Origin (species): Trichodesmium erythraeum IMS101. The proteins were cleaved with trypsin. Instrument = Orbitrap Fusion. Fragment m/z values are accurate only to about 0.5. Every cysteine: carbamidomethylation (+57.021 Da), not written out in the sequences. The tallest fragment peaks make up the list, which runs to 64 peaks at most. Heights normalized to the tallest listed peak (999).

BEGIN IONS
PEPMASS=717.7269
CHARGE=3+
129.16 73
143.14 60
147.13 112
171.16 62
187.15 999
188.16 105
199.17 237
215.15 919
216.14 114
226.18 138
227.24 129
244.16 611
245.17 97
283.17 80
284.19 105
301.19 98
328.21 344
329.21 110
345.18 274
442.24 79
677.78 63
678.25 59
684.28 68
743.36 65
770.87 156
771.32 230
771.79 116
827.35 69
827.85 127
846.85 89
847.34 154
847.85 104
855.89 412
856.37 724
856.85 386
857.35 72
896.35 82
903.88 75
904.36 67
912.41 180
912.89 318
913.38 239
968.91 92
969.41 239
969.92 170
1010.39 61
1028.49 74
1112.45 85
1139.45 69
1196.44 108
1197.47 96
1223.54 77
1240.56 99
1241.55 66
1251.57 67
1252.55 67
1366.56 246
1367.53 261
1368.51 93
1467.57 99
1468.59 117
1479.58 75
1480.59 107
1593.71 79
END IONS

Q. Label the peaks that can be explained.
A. 129.16 [y1-H2O], 147.13 [y1], 187.15 [a2], 215.15 [b2], 226.18 [y2-H2O], 244.16 [y2], 328.21 [b3], 345.18 [y3], 442.24 [y4-H2O], 677.78 [y12++], 684.28 [y19+++], 743.36 [y7], 771.32 [y14++], 827.85 [y15++], 846.85 [b16++ or y16-H2O++], 856.37 [y16++], 912.89 [y17++], 969.41 [y18++], 1028.49 [y9], 1223.54 [y11-NH3], 1240.56 [y11], 1241.55 [y11 iso1]

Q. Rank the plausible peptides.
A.
- TLLIGLGENPDREGLLDTPK, almost certain